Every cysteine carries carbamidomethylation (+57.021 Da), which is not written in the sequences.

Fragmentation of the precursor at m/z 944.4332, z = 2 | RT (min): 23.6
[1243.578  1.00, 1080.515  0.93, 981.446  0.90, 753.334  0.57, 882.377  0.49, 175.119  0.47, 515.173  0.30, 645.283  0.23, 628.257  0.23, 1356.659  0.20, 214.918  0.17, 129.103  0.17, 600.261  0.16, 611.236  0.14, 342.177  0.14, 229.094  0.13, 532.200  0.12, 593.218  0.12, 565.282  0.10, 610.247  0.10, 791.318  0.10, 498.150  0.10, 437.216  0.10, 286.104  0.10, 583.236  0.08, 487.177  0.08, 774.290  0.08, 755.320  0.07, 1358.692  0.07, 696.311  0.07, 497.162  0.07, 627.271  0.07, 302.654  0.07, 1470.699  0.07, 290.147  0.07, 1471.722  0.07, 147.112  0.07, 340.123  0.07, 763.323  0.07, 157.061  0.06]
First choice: SSENNLYVVEGMQFDR (confidence 99%)
PTMs: none
Chemical formula: C80H122N22O29S
Monoisotopic mass: 1886.8469 Da
Share of listed intensity explained: 77%
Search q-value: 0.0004
Organism: Brachypodium distachyon
Residues the ladder does not order: S1-N4, M12-Q13
Annotated peaks:
y1+	175.12
y2+	290.15
y3+	437.22
y5+	696.31
y6+	753.33
y7+	882.38
y8+	981.45
y9+	1080.52
y10+	1243.58
y11+	1356.66
y12+	1470.70
b5+	532.20
b6+	645.28
b2-H2O+	157.06
b3-H2O+	286.10
b5-NH3+	515.17
b6-H2O+	627.27
b6-NH3+	628.26
b7-NH3+	791.32
int. NN	229.09
int. NNL	342.18

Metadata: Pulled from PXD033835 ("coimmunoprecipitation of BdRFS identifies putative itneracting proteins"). The material is from Brachypodium distachyon. Sample conditions: material: leaf; health: healthy; extract: co-immunoprecipitation eluate, in-gel trypsin digest. Proteolysis was carried out with trypsin. Data were collected with HCD fragmentation on Q Exactive HF.